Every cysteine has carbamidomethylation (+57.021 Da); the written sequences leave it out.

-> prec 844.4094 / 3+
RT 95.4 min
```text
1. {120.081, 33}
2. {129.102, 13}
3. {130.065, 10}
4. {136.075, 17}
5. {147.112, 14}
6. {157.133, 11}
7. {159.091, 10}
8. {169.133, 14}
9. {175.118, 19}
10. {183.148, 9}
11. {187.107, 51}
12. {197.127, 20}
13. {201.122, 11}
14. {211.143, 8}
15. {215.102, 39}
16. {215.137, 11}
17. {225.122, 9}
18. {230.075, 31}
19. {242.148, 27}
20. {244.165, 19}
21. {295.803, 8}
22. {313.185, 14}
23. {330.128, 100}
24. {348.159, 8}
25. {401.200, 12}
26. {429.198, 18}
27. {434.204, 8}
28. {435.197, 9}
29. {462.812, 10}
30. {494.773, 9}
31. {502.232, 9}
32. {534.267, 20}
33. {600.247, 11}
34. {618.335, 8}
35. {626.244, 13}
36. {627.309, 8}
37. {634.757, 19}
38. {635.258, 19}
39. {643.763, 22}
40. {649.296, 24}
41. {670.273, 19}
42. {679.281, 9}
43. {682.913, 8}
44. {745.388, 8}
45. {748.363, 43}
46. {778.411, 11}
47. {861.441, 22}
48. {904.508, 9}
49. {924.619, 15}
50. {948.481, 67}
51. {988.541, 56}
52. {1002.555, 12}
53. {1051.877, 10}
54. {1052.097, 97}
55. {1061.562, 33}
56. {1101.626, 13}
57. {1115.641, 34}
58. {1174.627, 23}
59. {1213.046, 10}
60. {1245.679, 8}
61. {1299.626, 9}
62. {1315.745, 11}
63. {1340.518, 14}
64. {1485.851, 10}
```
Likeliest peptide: LQADENDNANNSALLSLVDVMER - secure
PTMs: none
Theoretical neutral mass: 2530.1969 Da
Mass error: +3.7 ppm
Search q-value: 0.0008
Precursor neutral mass: 2530.206 Da
Peak labels: 948.481 is y8, 748.363 is y6, 1061.562 is y9, 242.148 is b2, 649.296 is y5, 1174.627 is y10, 861.441 is y7, 534.267 is y4, 175.118 is y1, 313.185 is b3, 1340.518 is b13-NH3, 225.122 is b2-NH3, 435.197 is y3, 1245.679 is y11
Further peaks fit a co-eluting peptide: DVDVPVVGGHAGITILPLFSQATPK (3+), giving 147.112 is y1, 215.102 is b2, 244.165 is y2, 330.128 is b3, 429.198 is b4, 988.541 is y9, 1101.626 is y10, 1315.745 is y12, 1485.851 is y14

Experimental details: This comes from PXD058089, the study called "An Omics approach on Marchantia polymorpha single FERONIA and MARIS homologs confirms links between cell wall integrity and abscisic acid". Sample: Marchantia polymorpha. Experimental condition: run type: fraction series; material: thallus with rhizoids; pooled conditions: Tak-1, Tak-2, Mpfer-1, Mpmri-1; extract: strong cation exchange fractionation; fraction: SCX fraction 7. Enzyme: trypsin. MS instrument: Q Exactive Plus | fragmentation: HCD.